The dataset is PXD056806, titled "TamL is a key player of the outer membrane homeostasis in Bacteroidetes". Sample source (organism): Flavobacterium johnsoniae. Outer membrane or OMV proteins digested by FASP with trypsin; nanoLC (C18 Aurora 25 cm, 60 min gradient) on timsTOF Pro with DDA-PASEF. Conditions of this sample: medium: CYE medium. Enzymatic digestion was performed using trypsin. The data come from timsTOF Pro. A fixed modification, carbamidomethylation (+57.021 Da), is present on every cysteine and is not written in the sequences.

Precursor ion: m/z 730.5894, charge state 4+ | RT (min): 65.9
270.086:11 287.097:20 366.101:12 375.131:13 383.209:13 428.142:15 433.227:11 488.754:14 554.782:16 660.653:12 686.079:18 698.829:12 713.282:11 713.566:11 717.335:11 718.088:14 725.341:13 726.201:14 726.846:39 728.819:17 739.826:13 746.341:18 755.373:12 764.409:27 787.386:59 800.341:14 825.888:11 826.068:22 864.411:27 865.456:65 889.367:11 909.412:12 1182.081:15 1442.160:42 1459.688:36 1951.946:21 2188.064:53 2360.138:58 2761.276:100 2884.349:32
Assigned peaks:
764.409	y6
865.456	y7
433.227	y7 2+
554.782	y9 2+
2360.138	y20
787.386	y20 3+
2761.276	y24
488.754	y8-H2O 2+
728.819	y12-NH3 2+
428.142	b5-NH3
287.097	GND internal
Sequence: GTGNDDPNGLLKYTDSYNETGYHFIK 0.60
Precursor neutral mass: 2918.328 Da